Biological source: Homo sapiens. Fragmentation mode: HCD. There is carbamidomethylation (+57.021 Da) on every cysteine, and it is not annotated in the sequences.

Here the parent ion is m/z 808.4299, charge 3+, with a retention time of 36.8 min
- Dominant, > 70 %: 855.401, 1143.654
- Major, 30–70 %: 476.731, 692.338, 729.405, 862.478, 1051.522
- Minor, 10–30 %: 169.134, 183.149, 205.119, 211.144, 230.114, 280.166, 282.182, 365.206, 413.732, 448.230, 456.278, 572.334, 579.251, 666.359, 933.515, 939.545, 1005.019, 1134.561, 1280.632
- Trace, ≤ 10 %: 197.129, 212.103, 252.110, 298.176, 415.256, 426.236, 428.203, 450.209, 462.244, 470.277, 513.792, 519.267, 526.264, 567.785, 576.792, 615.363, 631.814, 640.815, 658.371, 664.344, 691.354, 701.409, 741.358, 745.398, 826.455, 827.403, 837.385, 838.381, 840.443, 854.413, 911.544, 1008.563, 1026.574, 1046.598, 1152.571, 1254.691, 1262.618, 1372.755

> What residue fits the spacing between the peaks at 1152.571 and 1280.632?
The peaks are 128.061 apart, matching glutamine (Q) with residue mass 128.059.

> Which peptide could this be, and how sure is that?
{"NPTHQ(+0.98)IYPVTQPLAPVHNPISV": "very high"}

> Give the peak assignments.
{"169.13": "PV-CO internal", "183.15": "PL-CO internal", "197.13": "PV internal", "205.12": "y2", "211.14": "PL internal", "212.10": "b2", "230.11": "TQ internal", "252.11": "HN internal", "280.17": "PVT-H2O internal", "282.18": "PLA internal", "298.18": "PVT internal", "415.26": "y4", "426.24": "PVTQ internal", "428.20": "b7++", "448.23": "PVHN internal", "450.21": "b4", "462.24": "HNPI internal", "476.73": "b8++", "526.26": "b9++", "567.79": "b10-H2O++", "572.33": "y11++", "576.79": "b10++", "579.25": "b5", "615.36": "PLAPVH internal", "631.81": "b11-H2O++", "640.82": "b11++", "658.37": "PVHNPI internal", "664.34": "a6", "666.36": "y6", "692.34": "b6", "741.36": "PTHQ(+0.98)IY internal", "827.40": "a7", "837.39": "b7-H2O", "838.38": "b7-NH3", "855.40": "b7", "862.48": "y8", "933.52": "y9", "1005.02": "b18++", "1046.60": "y10", "1051.52": "b9", "1134.56": "b10-H2O", "1143.65": "y11", "1152.57": "b10", "1254.69": "y12-NH3", "1262.62": "b11-H2O", "1280.63": "b11", "1372.76": "y13"}

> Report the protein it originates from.
Beta-casein (CSN2, P05814), residues 205 to 226.

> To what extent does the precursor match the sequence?
By calculation the m/z is 808.4288, which means an error of +1.4 ppm.

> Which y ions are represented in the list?
y2, y4, y6, y8, y9, y10, y11 and y13.